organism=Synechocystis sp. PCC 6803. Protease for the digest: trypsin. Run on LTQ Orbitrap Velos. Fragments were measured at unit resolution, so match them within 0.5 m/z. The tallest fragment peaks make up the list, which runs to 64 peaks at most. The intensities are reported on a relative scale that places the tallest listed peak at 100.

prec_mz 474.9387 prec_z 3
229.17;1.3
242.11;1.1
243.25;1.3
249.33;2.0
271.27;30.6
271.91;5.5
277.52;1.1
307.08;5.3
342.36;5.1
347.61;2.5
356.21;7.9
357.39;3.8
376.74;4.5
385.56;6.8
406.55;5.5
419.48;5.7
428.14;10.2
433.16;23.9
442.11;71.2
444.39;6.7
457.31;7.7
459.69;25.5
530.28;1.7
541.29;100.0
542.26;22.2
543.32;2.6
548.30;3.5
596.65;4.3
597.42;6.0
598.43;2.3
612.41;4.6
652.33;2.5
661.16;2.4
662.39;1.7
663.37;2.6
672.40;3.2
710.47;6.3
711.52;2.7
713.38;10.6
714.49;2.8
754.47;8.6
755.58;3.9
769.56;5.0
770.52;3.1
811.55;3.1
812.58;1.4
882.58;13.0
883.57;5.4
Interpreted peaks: 444.39 -> y4, 541.29 -> y5 +P, 271.27 -> y5++, 612.41 -> y6 +A, 713.38 -> y7 +T, 356.21 -> b3 +LKN, 597.42 -> b5 +QL, 710.47 -> b6 +I, 811.55 -> b7 +T, 882.58 -> b8 +A, 442.11 -> b8++, 433.16 -> b8-H2O++ or b8-NH3++, 542.26 -> y5 isotope, 598.43 -> b5 isotope, 711.52 -> b6 isotope, 714.49 -> y7 isotope, 812.58 -> b7 isotope, 883.57 -> b8 isotope
Best hit: LKNQLITAPGPDR
How sure: high
Formula: C62H107N19O19
Explained intensity: 70%
Backbone bonds with an ion: 6 of 12
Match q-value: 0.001
Protein: Nitrate transport protein NrtD (nrtD, P73449)
Species: Synechocystis sp.
Measured neutral mass: 1421.794 Da
Residues whose order the peaks leave open: L1-N3, Q4-L5, G10-R13